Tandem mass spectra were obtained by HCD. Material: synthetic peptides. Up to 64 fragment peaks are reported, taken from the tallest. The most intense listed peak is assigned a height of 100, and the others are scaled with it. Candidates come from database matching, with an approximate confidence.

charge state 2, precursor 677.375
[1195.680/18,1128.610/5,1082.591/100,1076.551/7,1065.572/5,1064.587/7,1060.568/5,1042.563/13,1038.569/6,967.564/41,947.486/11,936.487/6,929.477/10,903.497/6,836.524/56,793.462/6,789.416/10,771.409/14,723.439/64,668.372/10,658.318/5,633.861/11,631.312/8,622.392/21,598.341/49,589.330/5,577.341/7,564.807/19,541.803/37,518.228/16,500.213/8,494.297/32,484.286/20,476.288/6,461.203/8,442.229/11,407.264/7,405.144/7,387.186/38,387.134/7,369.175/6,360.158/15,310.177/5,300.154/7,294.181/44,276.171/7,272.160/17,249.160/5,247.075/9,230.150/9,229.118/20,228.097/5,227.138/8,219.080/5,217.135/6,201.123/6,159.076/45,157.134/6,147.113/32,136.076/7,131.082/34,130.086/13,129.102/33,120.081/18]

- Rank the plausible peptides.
  #1 SAIDMLTKSIFK (0.99)

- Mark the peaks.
  immonium F (120.081) | y1-H2O (129.102) | y1-NH3 (130.086) | a2 (131.082) | y1 (147.113) | b2 (159.076) | internal SI (201.123) | internal DM-CO (219.080) | internal ID (229.118) | internal TK (230.150) | internal DM (247.075) | b3 (272.160) | y2-H2O (276.171) | y2 (294.181) | internal AID (300.154) | internal IDM (360.158) | b4-H2O (369.175) | b4 (387.186) | y3 (407.264) | internal DMLT (461.203) | y4-H2O (476.288) | y8++ (484.286) | y4 (494.297) | b5-H2O (500.213) | b5 (518.228) | y9++ (541.803) | y10-H2O++ (589.330) | y10++ (598.341) | y5 (622.392) | b6 (631.312) | y11++ (633.861) | p-H2O++ (668.372) | y6 (723.439) | y7 (836.524) | b9-H2O (929.477) | b9 (947.486) | y8 (967.564) | b10-H2O (1042.563) | b10 (1060.568) | y9-H2O (1064.587) | y9-NH3 (1065.572) | y9 (1082.591) | y10 (1195.680)

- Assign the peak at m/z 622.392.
  The m/z 622.392 peak is y5, meaning the last 5 residues (KSIFK), charge 1+.